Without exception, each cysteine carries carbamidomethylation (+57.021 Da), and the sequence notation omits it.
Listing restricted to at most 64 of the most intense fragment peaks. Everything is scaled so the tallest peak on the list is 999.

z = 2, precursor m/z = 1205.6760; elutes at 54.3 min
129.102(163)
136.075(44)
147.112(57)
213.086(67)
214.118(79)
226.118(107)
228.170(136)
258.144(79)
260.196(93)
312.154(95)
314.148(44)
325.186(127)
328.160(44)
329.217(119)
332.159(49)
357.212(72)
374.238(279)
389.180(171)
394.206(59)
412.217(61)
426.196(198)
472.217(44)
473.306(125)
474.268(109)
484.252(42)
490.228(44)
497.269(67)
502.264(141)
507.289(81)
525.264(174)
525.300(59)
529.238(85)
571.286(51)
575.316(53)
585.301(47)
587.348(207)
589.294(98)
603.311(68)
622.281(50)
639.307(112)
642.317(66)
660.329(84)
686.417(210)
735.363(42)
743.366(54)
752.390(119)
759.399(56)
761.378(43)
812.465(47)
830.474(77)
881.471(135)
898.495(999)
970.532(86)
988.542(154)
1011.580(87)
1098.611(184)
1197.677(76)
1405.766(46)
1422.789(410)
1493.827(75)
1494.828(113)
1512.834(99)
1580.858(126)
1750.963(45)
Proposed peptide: VKTPSFGISAPQVSIPDVNVNLK - near certain
Mods: none
Theoretical neutral mass: 2409.3268 Da
Explained intensity: 82%
Bond coverage: 16 of 22
Protein match: Neuroblast differentiation-associated protein AHNAK (AHNAK, Q09666)
Protein's organism: Homo sapiens
Order not fixed by the main ion series: V1-K2, P4-F6, G7-I8, P11-Q12, P16-D17
Fragment matches: y8 898.495, y13 1422.789, y3 374.238, y6 686.417, y5 587.348, int(PDVN) 426.196, y10 1098.611, int(PDVNV) 525.264, int(PSFG) 389.180, y1-H2O 129.102, b10 988.542, int(PSFGI) 502.264, b2 228.170, y8-NH3 881.471, int(PQV) 325.186, y15 1580.858, y4 473.306, b3 329.217, b15-H2O 1494.828, int(PDVNVN) 639.307, int(PQ) 226.118, b15 1512.834, int(PSFGIS) 589.294, int(PDV) 312.154, y2 260.196, y9 1011.580, b10-H2O 970.532, int(VN) 214.118, int(GIS) 258.144, b8 830.474, y11 1197.677, y14 1493.827, y3-NH3 357.212, int(PD) 213.086, int(PQVS) 412.217, int(PQVSI) 525.300, y1 147.112, int(PSF) 332.159, b8-H2O 812.465, y13-NH3 1405.766, y17 1750.963, int(NVN) 328.160, int(PSF-H2O) 314.148

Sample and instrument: Species: Homo sapiens. The sample: clinical group: histologically normal; time: fetal; material: heart; extract: basic reversed-phase peptide fractionation; method: basic reversed-phase fractionation, LTQ Orbitrap Elite; fraction: 18. Protein digestion was performed with trypsin. Note that fragmentation was by HCD.